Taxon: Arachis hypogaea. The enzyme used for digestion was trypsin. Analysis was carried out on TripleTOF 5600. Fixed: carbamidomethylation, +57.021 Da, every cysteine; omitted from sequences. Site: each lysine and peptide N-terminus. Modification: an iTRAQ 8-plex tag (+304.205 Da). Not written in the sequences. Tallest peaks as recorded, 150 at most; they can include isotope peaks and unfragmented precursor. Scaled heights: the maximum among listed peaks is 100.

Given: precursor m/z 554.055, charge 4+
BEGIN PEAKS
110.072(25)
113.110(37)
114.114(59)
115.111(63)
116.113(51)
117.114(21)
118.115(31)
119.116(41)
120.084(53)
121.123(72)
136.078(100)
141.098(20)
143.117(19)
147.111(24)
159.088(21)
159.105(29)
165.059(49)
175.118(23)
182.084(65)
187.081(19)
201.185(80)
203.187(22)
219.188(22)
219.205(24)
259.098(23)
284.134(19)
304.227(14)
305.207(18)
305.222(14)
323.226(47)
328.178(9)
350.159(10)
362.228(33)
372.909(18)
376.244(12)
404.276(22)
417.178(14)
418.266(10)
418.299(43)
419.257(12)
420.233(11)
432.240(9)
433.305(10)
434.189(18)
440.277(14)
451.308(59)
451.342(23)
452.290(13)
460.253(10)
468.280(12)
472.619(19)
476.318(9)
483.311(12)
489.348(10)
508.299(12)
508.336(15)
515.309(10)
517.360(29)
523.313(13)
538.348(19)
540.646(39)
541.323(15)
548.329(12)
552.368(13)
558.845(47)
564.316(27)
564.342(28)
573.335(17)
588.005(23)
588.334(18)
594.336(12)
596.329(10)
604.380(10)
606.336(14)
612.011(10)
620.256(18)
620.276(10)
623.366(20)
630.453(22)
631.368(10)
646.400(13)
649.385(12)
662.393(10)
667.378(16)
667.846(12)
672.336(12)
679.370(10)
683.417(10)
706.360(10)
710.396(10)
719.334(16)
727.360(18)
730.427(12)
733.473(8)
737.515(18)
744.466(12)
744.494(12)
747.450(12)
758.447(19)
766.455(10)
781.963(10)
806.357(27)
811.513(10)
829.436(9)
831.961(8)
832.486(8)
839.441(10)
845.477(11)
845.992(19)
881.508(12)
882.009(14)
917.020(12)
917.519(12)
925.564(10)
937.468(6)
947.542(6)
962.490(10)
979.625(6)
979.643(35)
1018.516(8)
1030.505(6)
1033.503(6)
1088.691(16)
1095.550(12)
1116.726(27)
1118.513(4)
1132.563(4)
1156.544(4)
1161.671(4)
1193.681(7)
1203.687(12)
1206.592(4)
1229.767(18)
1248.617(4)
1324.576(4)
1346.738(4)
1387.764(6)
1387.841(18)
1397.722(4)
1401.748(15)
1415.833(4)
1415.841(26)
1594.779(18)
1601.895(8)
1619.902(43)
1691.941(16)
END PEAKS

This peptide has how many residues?
A total of 16 residues.

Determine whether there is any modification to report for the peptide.
No modifications to list.

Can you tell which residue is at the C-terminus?
Tyrosine, i.e. Y.

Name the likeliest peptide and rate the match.
- KLEHLGEFGAAAAGAY [almost certain, 99%]

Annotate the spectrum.
Imm-H (110.072) | tag reporter (113.110) | tag reporter (114.114) | tag reporter (115.111) | tag reporter (116.113) | tag reporter (117.114) | tag reporter (118.115) | tag reporter (119.116) | Imm-Y (136.078) | y(1) (182.084) | b(4)(3+) (372.909) | b(7)(3+) (472.619) | b(9)(3+) (540.646) | b(4)(2+) (558.845) | b(11)(3+) (588.005) | b(11)(3+)+i (588.334) | b(1) (737.515) | b(8)(2+) (781.963) | b(10)(2+) (845.992) | b(11)(2+) (881.508) | b(11)(2+)+i (882.009) | b(12)(2+) (917.020) | b(12)(2+)+i (917.519) | b(3) (979.643) | b(5) (1229.767) | a(7) (1387.841) | b(7) (1415.841) | b(9)-H2O (1601.895) | b(9) (1619.902)

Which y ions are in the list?
y1.

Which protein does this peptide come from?
Abscisic stress-ripening protein (Ahy_B09g099345, A0A444XUG3), residues 145 to 160; it is shared, with other genes numbering 2.